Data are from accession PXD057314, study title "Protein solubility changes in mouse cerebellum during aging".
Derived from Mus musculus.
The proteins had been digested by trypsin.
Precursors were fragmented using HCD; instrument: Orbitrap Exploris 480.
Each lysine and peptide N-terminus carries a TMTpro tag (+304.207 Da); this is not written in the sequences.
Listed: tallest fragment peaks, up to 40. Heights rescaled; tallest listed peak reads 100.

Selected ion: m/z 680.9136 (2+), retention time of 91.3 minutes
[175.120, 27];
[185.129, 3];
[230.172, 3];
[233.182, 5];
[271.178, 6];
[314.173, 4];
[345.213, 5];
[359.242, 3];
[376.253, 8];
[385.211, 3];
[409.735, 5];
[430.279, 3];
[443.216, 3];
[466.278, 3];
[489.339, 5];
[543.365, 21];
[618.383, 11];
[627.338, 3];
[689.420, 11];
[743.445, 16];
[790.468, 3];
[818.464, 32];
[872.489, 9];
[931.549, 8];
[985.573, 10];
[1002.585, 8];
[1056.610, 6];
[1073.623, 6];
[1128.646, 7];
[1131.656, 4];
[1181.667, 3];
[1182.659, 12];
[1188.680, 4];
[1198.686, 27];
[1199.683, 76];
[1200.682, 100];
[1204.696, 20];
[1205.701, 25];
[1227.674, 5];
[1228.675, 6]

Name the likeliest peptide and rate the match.
ALEAELAALR
How sure: confident

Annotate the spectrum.
175.120: y1, 271.178: y2-NH3, 314.173: int LEA, 359.242: y3, 376.253: b1, 385.211: int AELA, 430.279: y4, 443.216: int LEAE, 489.339: b2, 543.365: y5, 618.383: b3, 689.420: b4, 743.445: y7, 790.468: a5, 818.464: b5, 872.489: y8, 931.549: b6, 985.573: y9, 1002.585: b7, 1073.623: b8

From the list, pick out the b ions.
b1, b2, b3, b4, b5, b6, b7 and b8.

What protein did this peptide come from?
Alpha-internexin (Ina, P46660), residues 121 to 130.

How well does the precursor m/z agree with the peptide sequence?
Theory gives m/z 680.9096; the error is then +5.9 ppm.